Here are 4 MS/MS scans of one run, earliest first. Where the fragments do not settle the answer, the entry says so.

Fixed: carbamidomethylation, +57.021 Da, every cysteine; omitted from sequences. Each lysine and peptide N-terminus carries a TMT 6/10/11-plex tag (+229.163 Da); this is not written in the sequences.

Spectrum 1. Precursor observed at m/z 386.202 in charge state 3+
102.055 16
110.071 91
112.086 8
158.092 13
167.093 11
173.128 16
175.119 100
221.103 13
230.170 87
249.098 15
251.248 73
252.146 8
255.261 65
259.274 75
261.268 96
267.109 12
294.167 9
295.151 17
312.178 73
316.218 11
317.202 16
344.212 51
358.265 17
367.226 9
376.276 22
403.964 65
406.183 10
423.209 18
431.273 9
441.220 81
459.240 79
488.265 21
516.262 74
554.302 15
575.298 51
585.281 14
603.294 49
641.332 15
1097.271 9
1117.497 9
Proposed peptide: NN[Deamidated]GSIEHR
Confidence: 98%
Next best: -
Share of listed intensity explained: 64% | From protein: Aspartyl aminopeptidase (MGAL_10B022580, A0A8B6CUP0) | Species: Mytilus galloprovincialis
Ions assigned:
175.12  y1
312.18  y2
441.22  y3
554.30  y4
641.33  y5
344.21  b1
459.24  b2
516.26  b3
603.29  b4
158.09  y1-NH3
294.17  y2-H2O
295.15  y2-NH3
423.21  y3-H2O
585.28  b4-H2O
316.22  a1
488.27  a3
575.30  a4
249.10  internal EH-H2O
267.11  internal EH
102.06  Imm-E
110.07  Imm-H
112.09  Imm-R-NH3
230.17  whole tag

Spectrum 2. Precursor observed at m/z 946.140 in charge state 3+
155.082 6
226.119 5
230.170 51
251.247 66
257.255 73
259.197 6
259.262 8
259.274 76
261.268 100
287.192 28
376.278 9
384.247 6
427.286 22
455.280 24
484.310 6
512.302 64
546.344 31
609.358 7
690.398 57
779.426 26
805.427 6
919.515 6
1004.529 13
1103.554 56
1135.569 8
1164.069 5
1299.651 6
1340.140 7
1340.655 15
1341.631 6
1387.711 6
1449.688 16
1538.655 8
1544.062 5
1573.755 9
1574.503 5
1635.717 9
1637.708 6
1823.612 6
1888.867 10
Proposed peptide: GPAGPP[Oxidation]GPAGMQGEAGRP[Oxidation]GQDGSP[Oxidation]GK
Confidence: 70%
Next best: other [30%]
Ions assigned:
376.28  y1
546.34  y3
690.40  y5
805.43  y6
1103.55  y9
1387.71  y12
1573.76  y14
287.19  b1
384.25  b2
455.28  b3
512.30  b4
609.36  b5
779.43  b7
1004.53  b10
1135.57  b11
1449.69  b14
1299.65  y11-NH3
259.20  a1
427.29  a3
484.31  a4
155.08  internal GP
226.12  internal PAG
230.17  whole tag

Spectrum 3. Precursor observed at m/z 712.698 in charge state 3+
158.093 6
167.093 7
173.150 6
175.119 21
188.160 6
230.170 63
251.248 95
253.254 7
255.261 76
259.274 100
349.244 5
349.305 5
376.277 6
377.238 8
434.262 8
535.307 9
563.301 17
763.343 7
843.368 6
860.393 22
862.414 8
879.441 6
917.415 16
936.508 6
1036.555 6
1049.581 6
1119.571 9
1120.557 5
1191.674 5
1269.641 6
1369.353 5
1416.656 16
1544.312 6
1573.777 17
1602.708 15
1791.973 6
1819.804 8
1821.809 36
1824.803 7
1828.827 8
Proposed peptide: FGEP[Oxidation]GEKGPP[Oxidation]GMTGER
Confidence: 60%
Next best: FGEP[Oxidation]GEKGPPGM[Oxidation]TGER [10%]; other [30%]
Ions assigned for the first candidate:
175.12  y1
763.34  y7
860.39  y8
917.42  y9
1573.78  y13
377.24  b1
434.26  b2
563.30  b3
862.41  b6
158.09  y1-NH3
843.37  y8-NH3
879.44  b13-H2O^2
349.24  a1
535.31  a3
230.17  whole tag

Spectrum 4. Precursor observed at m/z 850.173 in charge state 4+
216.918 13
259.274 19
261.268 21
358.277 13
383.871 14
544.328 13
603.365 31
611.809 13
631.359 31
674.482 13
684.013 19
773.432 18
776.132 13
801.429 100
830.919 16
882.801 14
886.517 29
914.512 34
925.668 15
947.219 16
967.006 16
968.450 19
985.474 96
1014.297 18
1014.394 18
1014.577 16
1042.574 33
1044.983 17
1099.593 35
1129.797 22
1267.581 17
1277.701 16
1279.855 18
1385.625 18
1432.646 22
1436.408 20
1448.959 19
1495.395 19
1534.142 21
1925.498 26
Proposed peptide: GISGSP[Oxidation]GLQGPP[Oxidation]GPQGPNGPLGNDGPQGERGER
Confidence: 35%
Next best: other [65%]
Ions assigned:
985.47  y9
1044.98  y21^2
544.33  b4
631.36  b5
801.43  b7
914.51  b8
1042.57  b9
1099.59  b10
968.45  y9-NH3
603.37  a5
773.43  a7
886.52  a8
1014.58  a9

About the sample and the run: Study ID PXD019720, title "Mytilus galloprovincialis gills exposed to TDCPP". The biological source of the sample is Mytilus galloprovincialis. Conditions of this sample: run type: fraction series; material: gills; mixed conditions: control, solvent control (acetone) and TDCPP 10 µg/L at 7 and 28 days; extract: high pH reversed-phase peptide fraction; fraction: fraction 4. Proteins were proteolysed with trypsin. Acquisition was done on LTQ Orbitrap Elite.